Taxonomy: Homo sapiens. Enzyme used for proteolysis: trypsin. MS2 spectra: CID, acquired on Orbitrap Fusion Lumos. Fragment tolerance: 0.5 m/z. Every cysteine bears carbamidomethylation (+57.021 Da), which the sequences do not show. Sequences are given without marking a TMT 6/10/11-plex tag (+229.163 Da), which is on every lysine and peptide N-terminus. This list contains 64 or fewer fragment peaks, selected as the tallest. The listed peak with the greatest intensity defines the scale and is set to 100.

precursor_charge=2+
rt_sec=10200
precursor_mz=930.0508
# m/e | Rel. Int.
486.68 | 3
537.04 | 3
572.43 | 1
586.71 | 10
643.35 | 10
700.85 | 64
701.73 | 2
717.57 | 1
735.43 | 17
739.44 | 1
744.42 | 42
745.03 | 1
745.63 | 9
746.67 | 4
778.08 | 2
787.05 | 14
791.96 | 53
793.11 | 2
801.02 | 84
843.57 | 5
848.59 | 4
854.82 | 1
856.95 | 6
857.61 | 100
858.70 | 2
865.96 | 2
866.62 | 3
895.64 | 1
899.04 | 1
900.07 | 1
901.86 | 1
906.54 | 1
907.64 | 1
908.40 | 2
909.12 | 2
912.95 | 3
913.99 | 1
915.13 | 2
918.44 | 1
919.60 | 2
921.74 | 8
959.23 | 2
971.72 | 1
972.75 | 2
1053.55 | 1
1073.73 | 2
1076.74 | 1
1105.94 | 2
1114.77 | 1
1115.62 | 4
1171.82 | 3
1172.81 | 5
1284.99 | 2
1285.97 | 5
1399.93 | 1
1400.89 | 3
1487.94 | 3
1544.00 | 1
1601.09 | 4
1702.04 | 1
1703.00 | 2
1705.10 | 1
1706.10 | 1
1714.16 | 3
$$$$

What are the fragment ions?
537.04 b6^2 | 1171.82 b7 +V | 586.71 b7^2 | 643.35 b8^2 +I | 700.85 b9^2 +D | 744.42 b10^2 +S

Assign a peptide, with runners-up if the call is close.
SAKPETVIDSLLQ
ID confidence: 85%
Other possibilities: something unlisted (prob. 15%)